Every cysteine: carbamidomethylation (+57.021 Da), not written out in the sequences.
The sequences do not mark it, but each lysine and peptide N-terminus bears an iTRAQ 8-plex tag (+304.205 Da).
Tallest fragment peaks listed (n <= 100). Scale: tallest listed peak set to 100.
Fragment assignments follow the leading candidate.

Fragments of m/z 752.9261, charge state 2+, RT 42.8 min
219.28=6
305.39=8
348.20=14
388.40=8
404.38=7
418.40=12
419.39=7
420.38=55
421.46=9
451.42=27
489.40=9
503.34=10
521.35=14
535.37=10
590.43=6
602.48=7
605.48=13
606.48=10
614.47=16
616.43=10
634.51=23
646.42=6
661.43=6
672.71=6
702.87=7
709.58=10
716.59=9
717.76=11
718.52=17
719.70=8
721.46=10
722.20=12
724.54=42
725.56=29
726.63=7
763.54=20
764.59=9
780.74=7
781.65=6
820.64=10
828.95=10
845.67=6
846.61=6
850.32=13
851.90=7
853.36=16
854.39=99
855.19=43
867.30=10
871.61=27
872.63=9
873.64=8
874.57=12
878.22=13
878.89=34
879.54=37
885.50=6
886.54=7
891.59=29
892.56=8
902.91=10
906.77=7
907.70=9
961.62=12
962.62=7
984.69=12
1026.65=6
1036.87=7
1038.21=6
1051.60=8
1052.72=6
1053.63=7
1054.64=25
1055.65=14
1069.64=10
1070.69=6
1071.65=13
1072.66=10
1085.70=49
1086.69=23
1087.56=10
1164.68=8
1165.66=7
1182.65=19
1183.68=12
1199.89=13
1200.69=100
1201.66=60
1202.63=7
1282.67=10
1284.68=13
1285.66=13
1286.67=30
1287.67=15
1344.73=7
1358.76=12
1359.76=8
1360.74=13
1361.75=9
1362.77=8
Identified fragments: 451.42 (y1), 614.47 (y2), 871.61 (y4), 984.69 (y5), 1085.70 (y6), 420.38 (b1), 521.35 (b2), 634.51 (b3), 763.54 (b4), 891.59 (b5), 1054.64 (b6), 724.54 (y3-H2O), 503.34 (b2-H2O), 616.43 (b3-H2O), 874.57 (b5-NH3), 1026.65 (a6), 421.46 (b1 M+1), 764.59 (b4 M+1), 872.63 (y4 M+1), 892.56 (b5 M+1), 1055.65 (b6 M+1), 1086.69 (y6 M+1)
Candidate peptides:
1. DTIEQYK	high
Modified residues: only the fixed ones | Error: -1.2 ppm | Explained intensity: 29% | Cleavages seen: 6 of 6 | Residues the ladder does not order: none

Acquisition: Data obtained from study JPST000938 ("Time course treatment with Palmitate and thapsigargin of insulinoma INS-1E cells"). The sample was taken from Rattus rattus. Proteins digested, iTRAQ 8-plex labelled, pooled, fractionated by liquid chromatography (fractions each run separately), analysed by LC-MS/MS on LTQ Orbitrap Velos. The sample: material: INS-1E insulinoma cells; strain: INS-1E. Peptides were generated by digestion with trypsin. The fragmentation method was CID, and the measurements were made on LTQ Orbitrap Velos. MS2 resolution: low (0.5 m/z tolerance).